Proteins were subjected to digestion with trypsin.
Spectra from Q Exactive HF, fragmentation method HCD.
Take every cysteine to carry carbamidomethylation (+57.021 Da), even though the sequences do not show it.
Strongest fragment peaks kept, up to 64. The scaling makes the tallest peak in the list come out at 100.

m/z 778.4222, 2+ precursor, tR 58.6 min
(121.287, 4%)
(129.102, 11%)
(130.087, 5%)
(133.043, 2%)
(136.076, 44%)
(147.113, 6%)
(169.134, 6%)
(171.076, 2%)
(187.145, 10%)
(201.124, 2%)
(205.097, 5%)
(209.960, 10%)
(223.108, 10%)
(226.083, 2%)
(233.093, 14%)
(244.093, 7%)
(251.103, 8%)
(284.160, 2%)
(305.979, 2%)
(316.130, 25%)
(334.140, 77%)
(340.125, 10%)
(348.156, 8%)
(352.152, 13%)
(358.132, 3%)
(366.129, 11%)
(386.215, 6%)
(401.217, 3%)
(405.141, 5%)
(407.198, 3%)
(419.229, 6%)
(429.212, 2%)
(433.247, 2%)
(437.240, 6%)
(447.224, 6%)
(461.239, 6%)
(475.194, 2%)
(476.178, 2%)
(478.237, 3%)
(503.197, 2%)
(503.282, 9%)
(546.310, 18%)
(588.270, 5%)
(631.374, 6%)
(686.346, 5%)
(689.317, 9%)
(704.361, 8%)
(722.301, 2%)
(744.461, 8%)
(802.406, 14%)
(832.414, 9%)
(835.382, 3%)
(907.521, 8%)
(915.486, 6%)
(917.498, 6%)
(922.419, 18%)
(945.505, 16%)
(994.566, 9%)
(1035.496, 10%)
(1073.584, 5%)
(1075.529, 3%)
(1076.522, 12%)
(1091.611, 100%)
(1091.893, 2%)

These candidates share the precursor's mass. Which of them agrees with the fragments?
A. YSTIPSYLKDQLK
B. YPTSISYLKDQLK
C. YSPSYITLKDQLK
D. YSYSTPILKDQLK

The answer is A. Matches among the b and y ions: 10 for A, 6 for B, 6 for C and 5 for D.

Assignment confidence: 0.99
Ion assignments:
- 147.113: y1
- 503.282: y4
- 631.374: y5
- 744.461: y6
- 907.521: y7
- 994.566: y8
- 1091.611: y9
- 546.310: y9^2
- 251.103: b2
- 352.152: b3
- 129.102: y1-18
- 130.087: y1-17
- 233.093: b2-18
- 334.140: b3-18
- 447.224: b4-18
- 223.108: a2
- 244.093: int(DQ)
- 348.156: int(PSY)
- 461.239: int(IPSY)
- 704.361: int(PSYLKD)
- 136.076: Imm-Y
Looks chimeric with: YSDLCIITSDNPR, 2+, precursor 777.37. Ions: b3 366.129, y3 386.215, y5 588.270, y6 689.317, y7 802.406, y8 915.486